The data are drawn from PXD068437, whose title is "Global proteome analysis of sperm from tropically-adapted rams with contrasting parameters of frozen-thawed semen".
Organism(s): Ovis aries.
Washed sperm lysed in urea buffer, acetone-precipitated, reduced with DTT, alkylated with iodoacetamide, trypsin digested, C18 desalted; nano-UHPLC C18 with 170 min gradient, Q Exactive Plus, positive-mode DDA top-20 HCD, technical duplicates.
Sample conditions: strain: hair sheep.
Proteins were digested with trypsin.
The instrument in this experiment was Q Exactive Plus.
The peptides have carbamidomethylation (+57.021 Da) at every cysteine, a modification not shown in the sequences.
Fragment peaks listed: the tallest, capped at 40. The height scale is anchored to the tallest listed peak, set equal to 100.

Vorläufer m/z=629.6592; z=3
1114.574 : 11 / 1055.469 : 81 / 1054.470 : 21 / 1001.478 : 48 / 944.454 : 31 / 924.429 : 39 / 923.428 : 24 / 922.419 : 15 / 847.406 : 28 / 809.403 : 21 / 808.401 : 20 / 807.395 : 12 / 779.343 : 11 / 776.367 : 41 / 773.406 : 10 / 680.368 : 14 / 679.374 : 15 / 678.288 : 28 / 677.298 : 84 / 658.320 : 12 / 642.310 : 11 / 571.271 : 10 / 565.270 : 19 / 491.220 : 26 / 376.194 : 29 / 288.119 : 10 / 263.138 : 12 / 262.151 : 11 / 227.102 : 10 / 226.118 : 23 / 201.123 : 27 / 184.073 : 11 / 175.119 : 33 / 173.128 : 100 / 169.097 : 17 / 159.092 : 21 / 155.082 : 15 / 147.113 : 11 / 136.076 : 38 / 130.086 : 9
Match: ASLTTDALLGPAVWDNSR (0.99)
Mods: none | Chemical formula: C82H131N23O28 | Calculated mass: 1885.9534 Da | Precursor error: +1.3 ppm | Share of listed intensity explained: 60% | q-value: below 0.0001 | Precursor neutral mass: 1885.956 Da
Peak labels:
- y1+, 175.119
- y2+, 262.151
- y3+, 376.194
- y4+, 491.220
- y5+, 677.298
- y6+, 776.367
- y7+, 847.406
- y8+, 944.454
- y9+, 1001.478
- y10+, 1114.574
- y15++, 808.401
- b8+, 773.406
- b6-H2O+, 571.271
- b7-H2O+, 642.310
- int GP, 155.082
- int PA, 169.097
- int SL-CO, 173.128
- int SL, 201.123
- int GPA, 226.118
- int TDA, 288.119
- W immonium, 159.092